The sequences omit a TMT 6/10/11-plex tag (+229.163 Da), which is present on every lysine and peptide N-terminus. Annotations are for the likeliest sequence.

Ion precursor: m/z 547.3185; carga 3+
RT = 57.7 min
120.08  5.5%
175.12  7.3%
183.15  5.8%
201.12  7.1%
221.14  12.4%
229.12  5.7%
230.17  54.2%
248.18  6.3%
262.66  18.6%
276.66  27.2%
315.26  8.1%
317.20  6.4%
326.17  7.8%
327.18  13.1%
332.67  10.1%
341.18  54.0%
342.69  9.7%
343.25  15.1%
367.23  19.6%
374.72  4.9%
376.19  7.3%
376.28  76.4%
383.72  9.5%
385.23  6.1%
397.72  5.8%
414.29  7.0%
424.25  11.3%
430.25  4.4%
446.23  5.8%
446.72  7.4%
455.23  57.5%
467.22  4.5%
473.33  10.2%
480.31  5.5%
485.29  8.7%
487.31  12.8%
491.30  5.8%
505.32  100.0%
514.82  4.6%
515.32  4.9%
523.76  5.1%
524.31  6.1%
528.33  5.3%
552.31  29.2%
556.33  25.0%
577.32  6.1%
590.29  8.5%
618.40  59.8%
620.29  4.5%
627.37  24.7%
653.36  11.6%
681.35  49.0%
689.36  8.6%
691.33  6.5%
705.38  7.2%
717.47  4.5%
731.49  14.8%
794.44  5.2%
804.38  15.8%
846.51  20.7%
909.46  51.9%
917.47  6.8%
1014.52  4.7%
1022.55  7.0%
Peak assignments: 376.28 = y1 +K, 505.32 = y2 +E, 618.40 = y3 +L, 731.49 = y4 +L, 846.51 = y5 +D, 367.23 = b1 +H, 424.25 = b2 +G, 552.31 = b3 +Q, 276.66 = b3++, 681.35 = b4 +E, 341.18 = b4++, 794.44 = b5 +I, 397.72 = b5++, 909.46 = b6 +D, 455.23 = b6++, 1022.55 = b7 +L, 487.31 = y2-H2O, 332.67 = b4-NH3++, 446.23 = b6-H2O++, 446.72 = b6-NH3++, 524.31 = a3, 653.36 = a4, 201.12 = internal-ID-CO, 229.12 = internal-ID, 230.17 = tag ion
What it could be:
1. HGQEIDLLEK 99%
PTMs: only the fixed ones | Elemental formula: C67[13C]8H124N16[15N]2O22 | Monoisotopic mass: 1638.9347 Da | Backbone bonds with an ion: 9 of 9 | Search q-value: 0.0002 | Taxon: Drosophila melanogaster | Neutral mass: 1638.934 Da | Residues whose order the peaks leave open: none

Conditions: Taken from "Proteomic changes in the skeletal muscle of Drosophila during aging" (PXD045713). The sample comes from Drosophila melanogaster. The sample: run type: fraction series; strain: w1118; material: thorax (skeletal muscle), male; mixed conditions: age 1 week and 8 weeks; fraction: 9. Proteolytic enzyme: trypsin. Instrument: Orbitrap Fusion, HCD.